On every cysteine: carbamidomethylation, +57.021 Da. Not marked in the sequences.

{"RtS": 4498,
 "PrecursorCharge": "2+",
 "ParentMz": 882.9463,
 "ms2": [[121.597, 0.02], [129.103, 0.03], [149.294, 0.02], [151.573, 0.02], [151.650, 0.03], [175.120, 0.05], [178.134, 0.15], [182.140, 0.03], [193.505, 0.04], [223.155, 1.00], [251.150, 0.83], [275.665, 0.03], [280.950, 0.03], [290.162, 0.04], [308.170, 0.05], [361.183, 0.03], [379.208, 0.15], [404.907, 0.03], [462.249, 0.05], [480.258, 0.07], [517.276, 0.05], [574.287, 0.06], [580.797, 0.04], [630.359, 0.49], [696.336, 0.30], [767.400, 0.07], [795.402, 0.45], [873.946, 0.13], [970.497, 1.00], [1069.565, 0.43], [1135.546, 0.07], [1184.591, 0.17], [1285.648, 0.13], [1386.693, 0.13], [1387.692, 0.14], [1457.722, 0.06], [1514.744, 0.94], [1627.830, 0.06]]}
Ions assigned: 175.120 [y1+ +R], 361.183 [y3+ +GE], 517.276 [y5+ +GV], 630.359 [y6+ +I], 970.497 [y10+], 1069.565 [y11+ +V], 1184.591 [y12+ +D], 1285.648 [y13+ +T], 1386.693 [y14+ +T], 1457.722 [y15+ +A], 1514.744 [y16+ +G], 1627.830 [y17+ +I], 251.150 [b2+ +HI], 308.170 [b3+ +G], 379.208 [b4+ +A], 480.258 [b5+ +T], 696.336 [b7+ +TD], 795.402 [b8+ +V], 1135.546 [b12+], 290.162 [b3-H2O+], 462.249 [b5-H2O+], 223.155 [a2+], 873.946 [p-H2O++], 1387.692 [y14+ isotope]
First choice: HIGATTDVPAGDIGVGER (prob. 0.99)
Modified residues: none
Theoretical neutral mass: 1763.8802 Da
Matched intensity: 92%
Taxon: Helicobacter pylori
Precursor neutral mass: 1763.878 Da
Order not fixed by the main ion series: P9-D12, G14-V15, G16-E17

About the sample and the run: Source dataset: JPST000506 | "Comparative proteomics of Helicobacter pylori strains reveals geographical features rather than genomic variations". Conditions of this sample: organism: Helicobacter pylori. The digest was prepared with trypsin.